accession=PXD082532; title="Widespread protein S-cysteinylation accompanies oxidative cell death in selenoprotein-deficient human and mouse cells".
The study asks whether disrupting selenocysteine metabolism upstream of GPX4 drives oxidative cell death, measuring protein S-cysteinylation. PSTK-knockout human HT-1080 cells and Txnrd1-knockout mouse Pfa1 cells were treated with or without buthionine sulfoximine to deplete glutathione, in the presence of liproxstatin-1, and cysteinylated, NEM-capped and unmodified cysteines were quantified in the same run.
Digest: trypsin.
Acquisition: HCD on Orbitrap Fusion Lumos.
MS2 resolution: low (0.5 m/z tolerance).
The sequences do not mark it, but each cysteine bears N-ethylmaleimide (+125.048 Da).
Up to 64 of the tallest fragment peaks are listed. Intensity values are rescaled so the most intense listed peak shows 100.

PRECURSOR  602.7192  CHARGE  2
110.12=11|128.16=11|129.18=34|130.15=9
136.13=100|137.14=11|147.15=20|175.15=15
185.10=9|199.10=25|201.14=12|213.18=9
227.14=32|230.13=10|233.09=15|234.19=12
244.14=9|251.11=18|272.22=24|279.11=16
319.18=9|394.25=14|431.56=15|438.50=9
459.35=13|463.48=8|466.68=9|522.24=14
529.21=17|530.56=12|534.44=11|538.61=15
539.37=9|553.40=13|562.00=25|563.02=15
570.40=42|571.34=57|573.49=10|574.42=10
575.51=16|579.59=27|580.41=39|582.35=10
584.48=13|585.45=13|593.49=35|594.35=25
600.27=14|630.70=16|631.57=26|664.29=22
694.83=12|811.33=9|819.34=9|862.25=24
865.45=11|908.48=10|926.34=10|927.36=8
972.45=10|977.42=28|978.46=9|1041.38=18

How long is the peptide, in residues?
9 residues long.

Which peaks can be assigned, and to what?
ion	m/z
y1-H2O	129.18
y1	147.15
a2	251.11
b2	279.11
b3	394.25
y3	522.24
precursor-H2O++	593.49
y5	664.29
y6	811.33
y7	926.34
y8	1041.38

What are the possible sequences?
YDDM[Oxidation]AACM[Oxidation]K
Certainty: confident, 99%

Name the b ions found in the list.
b2 and b3.

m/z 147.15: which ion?
The ion y1 accounts for m/z 147.15: the last residue (K), charge 1+.